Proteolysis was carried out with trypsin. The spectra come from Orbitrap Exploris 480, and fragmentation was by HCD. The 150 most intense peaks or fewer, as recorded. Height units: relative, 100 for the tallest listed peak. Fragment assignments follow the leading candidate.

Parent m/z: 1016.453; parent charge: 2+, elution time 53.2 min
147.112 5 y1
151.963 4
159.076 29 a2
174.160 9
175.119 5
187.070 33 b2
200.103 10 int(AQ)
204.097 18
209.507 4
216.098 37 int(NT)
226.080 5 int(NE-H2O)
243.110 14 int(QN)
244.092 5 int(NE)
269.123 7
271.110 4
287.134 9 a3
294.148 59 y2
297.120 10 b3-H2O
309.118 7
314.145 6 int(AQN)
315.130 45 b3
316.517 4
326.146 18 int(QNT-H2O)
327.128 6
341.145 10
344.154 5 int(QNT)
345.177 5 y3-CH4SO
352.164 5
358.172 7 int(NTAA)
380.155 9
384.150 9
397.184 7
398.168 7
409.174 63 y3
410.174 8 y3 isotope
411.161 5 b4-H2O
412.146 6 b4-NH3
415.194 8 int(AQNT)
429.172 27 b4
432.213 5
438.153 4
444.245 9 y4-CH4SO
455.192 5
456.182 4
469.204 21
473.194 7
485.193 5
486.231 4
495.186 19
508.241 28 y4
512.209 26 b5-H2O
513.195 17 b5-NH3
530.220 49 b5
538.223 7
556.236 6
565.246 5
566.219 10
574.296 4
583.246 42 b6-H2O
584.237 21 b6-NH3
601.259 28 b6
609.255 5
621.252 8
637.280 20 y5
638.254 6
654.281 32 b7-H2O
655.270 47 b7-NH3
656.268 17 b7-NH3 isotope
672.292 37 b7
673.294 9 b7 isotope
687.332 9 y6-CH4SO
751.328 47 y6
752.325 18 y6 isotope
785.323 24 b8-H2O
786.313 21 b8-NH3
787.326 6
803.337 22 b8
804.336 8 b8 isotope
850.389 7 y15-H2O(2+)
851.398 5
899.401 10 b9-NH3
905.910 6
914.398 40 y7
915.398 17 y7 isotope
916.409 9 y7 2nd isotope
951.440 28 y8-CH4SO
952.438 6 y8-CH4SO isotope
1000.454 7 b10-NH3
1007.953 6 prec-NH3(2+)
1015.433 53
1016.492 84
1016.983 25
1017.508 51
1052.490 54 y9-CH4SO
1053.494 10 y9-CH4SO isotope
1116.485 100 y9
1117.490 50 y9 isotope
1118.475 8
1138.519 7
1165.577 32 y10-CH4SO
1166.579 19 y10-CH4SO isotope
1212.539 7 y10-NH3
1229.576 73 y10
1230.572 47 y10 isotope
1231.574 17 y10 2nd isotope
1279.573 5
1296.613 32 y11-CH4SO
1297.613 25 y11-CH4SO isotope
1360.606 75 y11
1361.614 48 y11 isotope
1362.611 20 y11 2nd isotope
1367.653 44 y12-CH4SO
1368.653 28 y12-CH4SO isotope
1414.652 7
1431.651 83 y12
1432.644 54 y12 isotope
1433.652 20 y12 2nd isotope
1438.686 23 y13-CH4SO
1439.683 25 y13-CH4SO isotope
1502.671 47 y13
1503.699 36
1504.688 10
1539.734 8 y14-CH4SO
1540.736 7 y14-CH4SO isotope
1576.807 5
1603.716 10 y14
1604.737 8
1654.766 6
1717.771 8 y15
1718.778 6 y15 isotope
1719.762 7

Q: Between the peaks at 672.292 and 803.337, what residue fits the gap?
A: The spacing of 131.045 matches methionine (M), whose residue mass is 131.040.

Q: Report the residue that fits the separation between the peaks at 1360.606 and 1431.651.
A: That is a gap of 71.045, so it matches alanine (A) (residue mass 71.037).

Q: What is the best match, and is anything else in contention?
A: DAQNTAAMLTTYNEVDM[Oxidation]K (99%)